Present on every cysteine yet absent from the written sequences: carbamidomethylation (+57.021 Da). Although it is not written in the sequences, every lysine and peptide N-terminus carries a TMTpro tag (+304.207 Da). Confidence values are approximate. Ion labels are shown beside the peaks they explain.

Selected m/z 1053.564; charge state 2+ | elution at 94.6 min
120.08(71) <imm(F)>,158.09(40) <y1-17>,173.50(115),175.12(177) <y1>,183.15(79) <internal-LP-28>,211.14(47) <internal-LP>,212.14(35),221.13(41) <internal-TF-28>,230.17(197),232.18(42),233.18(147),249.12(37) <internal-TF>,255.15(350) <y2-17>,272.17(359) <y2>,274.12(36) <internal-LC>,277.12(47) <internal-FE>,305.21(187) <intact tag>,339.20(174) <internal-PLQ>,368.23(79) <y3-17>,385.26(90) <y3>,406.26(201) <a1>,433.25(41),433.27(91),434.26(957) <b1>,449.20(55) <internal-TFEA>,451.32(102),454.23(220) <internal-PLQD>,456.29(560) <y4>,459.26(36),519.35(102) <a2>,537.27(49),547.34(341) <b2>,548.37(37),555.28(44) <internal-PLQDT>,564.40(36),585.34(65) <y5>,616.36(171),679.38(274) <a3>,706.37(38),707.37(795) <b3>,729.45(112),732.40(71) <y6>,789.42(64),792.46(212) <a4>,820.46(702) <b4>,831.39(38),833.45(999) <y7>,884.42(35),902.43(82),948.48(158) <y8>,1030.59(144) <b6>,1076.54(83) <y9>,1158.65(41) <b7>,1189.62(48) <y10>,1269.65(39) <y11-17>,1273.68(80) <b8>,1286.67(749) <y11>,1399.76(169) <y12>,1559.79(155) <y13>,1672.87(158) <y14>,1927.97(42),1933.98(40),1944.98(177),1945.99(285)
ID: ELCLPLQDTFEALPR [99%]
Bonds covered: 14 of 14
Order taken from the database: none

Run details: Sample origin: Rattus norvegicus. Recorded for this sample: material: whole brain. Enzyme used for proteolysis: trypsin. Measured on Orbitrap Fusion (HCD).